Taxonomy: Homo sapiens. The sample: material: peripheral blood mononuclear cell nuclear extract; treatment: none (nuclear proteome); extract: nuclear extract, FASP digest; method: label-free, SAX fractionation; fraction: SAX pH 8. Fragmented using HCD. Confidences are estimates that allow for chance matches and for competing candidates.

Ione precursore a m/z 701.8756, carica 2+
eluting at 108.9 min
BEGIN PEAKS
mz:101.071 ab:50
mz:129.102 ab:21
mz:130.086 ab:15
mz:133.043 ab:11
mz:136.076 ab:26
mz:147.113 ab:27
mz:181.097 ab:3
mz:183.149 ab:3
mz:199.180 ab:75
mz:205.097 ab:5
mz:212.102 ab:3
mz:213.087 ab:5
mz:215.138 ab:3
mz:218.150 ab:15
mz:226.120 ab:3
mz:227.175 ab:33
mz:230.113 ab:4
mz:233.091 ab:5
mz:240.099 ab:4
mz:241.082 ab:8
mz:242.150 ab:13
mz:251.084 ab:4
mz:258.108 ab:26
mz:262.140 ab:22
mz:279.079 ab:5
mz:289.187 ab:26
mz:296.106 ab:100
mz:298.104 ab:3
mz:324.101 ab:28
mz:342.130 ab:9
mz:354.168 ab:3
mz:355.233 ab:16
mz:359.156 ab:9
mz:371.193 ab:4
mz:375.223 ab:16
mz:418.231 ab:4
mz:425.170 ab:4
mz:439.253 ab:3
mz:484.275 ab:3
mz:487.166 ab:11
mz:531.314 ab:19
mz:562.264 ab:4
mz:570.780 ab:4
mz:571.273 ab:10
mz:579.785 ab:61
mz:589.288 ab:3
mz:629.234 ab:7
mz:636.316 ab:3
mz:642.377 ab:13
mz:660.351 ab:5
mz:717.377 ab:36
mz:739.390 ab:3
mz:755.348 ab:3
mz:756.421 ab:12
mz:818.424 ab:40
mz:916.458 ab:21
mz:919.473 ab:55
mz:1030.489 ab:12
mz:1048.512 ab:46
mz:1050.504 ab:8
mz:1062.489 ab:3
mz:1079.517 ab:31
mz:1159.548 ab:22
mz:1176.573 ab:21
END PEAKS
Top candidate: LLQETTGELEAAK
Est. probability: 99%
Formula: C60H103N15O23; Calculated mass: 1401.7351 Da; Share of listed intensity explained: 61%; Backbone bonds with an ion: 11 of 12; Protein: Signal transducer and activator of transcription 6 (STAT6, P42226); Residues: 182-194; Species: Homo sapiens; Measured neutral mass: 1401.737 Da
Fragment assignments: 147.113 = y1; 218.150 = y2; 289.187 = y3; 418.231 = y4; 531.314 = y5; 660.351 = y6; 717.377 = y7; 818.424 = y8; 919.473 = y9; 1048.512 = y10; 1176.573 = y11; 227.175 = b2; 355.233 = b3; 484.275 = b4; 129.102 = y1-H2O; 130.086 = y1-NH3; 1159.548 = y11-NH3; 579.785 = y11-H2O++; 199.180 = a2; 230.113 = internal-QE-CO; 240.099 = internal-QE-H2O; 242.150 = internal-LQ; 258.108 = internal-QE; 359.156 = internal-QET; 371.193 = internal-LQE; 101.071 = immonium Q
Likely co-fragmented peptide: C[Carbamidomethyl]YYC[Carbamidomethyl]NGPILDK (2+, m/z 701.81): 262.140 = y2; 324.101 = b2; 375.223 = y3; 487.166 = b3; 642.377 = y6; 756.421 = y7; 916.458 = y8; 1079.517 = y9